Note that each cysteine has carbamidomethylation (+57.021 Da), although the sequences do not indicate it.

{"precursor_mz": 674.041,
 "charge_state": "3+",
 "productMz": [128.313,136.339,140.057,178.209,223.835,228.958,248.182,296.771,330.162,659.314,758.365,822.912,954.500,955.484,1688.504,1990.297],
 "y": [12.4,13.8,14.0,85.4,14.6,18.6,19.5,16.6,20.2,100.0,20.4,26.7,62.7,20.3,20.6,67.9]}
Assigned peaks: 659.314 = y6, 330.162 = y6++, 758.365 = y7 +V, 954.500 = y9 +PV
ID: VVNVLADLLEPVVPQSGDR
Chance of being right: 60%
Precursor neutral mass: 2019.101 Da

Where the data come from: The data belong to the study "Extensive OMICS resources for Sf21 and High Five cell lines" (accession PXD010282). Organisms in this study: Spodoptera frugiperda and Trichoplusia ni. Experimental condition: strain: High Five; material: cells; extract: tryptic peptides, high pH reversed-phase prefractionated; method: MaxQuant Andromeda peak list, HCD FTMS. Digestion: trypsin. Multiply charged fragments may be listed at their singly charged m/z, since the data were charge-deconvoluted.